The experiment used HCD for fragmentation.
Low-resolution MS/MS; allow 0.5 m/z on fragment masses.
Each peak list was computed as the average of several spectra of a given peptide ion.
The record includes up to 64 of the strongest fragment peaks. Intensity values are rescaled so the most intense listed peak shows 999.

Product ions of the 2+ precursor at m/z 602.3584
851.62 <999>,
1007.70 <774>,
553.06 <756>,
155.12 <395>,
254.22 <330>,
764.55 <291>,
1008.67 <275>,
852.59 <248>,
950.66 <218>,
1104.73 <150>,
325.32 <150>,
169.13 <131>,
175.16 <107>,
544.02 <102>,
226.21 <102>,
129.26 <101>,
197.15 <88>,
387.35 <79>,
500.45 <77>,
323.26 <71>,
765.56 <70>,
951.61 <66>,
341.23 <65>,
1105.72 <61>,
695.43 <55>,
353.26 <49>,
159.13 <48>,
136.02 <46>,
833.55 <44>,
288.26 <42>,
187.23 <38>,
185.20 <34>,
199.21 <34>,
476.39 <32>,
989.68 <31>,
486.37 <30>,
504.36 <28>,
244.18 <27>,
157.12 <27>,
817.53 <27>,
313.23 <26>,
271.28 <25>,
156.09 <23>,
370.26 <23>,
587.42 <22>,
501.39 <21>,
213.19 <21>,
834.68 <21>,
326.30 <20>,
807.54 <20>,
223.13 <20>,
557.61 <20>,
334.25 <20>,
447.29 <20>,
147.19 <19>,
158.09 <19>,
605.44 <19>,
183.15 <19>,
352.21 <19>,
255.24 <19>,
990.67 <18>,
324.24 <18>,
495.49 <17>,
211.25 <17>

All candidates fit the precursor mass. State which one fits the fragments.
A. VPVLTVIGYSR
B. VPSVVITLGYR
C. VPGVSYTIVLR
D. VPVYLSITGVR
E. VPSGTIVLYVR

C, that is, VPGVSYTIVLR. Matched b and y ions per candidate: 6 for A, 6 for B, 15 for C, 6 for D and 8 for E.

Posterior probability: 0.99
Assignments: 851.62 (y7) | 1007.70 (y9) | 553.06 (y10²⁺) | 254.22 (b3) | 764.55 (y6) | 1008.67 (y9 isotope) | 852.59 (y7 isotope) | 950.66 (y8) | 1104.73 (y10) | 325.32 (a4) | 169.13 (a2) | 175.16 (y1) | 544.02 (y10-H2O²⁺) | 226.21 (a3) | 197.15 (b2) | 387.35 (y3) | 500.45 (y4) | 765.56 (y6 isotope) | 951.61 (y8 isotope) | 1105.72 (y10 isotope) | 353.26 (b4) | 136.02 (immonium Y) | 833.55 (y7-H2O) | 288.26 (y2) | 989.68 (y9-H2O) | 504.36 (y9²⁺) | 157.12 (y1-H2O) | 817.53 (b8) | 271.28 (y2-NH3) | 370.26 (y3-NH3) | 501.39 (y4 isotope) | 834.68 (y7-H2O isotope)